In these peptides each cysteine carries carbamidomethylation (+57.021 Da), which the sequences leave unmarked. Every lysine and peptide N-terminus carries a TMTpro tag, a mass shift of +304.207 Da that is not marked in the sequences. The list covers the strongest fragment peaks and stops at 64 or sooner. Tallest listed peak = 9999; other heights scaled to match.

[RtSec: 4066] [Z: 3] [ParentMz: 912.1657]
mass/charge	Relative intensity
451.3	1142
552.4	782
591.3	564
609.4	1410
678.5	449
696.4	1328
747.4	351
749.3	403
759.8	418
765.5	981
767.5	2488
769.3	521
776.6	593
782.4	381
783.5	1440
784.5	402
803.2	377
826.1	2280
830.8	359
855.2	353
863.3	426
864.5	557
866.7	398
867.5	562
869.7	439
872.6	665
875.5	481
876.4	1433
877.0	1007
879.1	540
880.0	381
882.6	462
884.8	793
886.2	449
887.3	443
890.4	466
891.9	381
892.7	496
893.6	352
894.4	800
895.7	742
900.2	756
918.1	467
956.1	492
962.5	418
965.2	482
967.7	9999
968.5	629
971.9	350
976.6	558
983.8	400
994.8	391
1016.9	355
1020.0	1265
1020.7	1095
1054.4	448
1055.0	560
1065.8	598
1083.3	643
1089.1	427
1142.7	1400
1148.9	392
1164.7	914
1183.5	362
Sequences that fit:
1. SMVSENVIQSTAVTTVSSGTK [firm]
Modified residues: only the fixed ones | Chemical formula: C103[13C]14H202N26[15N]4O41S | Theoretical neutral mass: 2733.4716 Da | Share of listed intensity explained: 53% | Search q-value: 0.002 | Protein match: Aminoacyl tRNA synthase complex-interacting multifunctional protein 1 (AIMP1, Q12904) | Position in protein: 90-110 | Taxon: Homo sapiens | Precursor neutral mass: 2733.475 Da | Peptide ends: one end was not made by the enzyme | Order taken from the database: S1-I8, Q9-V13, T15-V16
Fragment matches: y1 451.3; y2 552.4; y3 609.4; y4 696.4; y5-H2O 765.5; b12-H2O++ 767.5; y5 783.5; y5 isotope 784.5; b13++ 826.1; b14++ 876.4; b16-H2O++ 967.7; b16++ 976.6; b17++ 1020.0; b20++ 1142.7; b8 1164.7

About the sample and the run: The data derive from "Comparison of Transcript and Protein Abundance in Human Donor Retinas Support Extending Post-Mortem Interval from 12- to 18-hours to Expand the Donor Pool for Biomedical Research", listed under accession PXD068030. Biological source: Homo sapiens. Recorded for this sample: material: retina (macular punch inferior to fovea); mixed in multiplex: post-mortem interval 12 h and 18 h, 7 donors; fraction: high pH fraction 28% acetonitrile. Enzyme: trypsin. Peptides were fragmented with CID and the spectra were recorded on Orbitrap Eclipse. The fragment scans are low resolution (about ±0.5 m/z).